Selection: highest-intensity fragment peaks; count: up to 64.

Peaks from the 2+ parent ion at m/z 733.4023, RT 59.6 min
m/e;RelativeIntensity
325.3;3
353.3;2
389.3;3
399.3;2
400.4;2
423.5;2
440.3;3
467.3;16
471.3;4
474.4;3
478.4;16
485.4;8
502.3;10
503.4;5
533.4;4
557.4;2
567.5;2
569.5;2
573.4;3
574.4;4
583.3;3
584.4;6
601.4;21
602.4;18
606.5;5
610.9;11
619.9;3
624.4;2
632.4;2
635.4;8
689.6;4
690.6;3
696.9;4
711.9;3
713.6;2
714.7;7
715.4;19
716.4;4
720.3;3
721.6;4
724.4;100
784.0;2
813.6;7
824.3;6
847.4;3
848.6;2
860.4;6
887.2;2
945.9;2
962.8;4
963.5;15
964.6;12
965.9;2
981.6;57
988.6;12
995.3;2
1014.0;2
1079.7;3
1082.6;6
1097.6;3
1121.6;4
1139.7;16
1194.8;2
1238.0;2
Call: GGLVGTPAPFSIDTK[Label:13C(6)], probability 99%
Molecular formula: C60[13C]6H106N16O21
Theoretical neutral mass: 1464.7920 Da
Intensity explained: 52%
Species: Mus musculus
Marked peaks: y5 at 569.5; y7 at 813.6; y9 at 981.6; y10 at 1082.6; y11 at 1139.7; b6 at 485.4; b12 at 1097.6; y9-H2O at 963.5; y11-H2O at 1121.6; y12-H2O++ at 610.9; b6-H2O at 467.3; b8-H2O at 635.4; b12-H2O at 1079.7; b13-H2O at 1194.8; prec-H2O++ at 724.4

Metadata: Taxonomy: Mus musculus. Sample conditions: strain: TtT/GF; material: cultured cells; silac mix: vehicle (light) and TGFβ (heavy); fraction: fraction 9. Protease used: trypsin. Data acquired on LTQ Orbitrap. Fragments were measured at unit resolution, so match them within 0.5 m/z.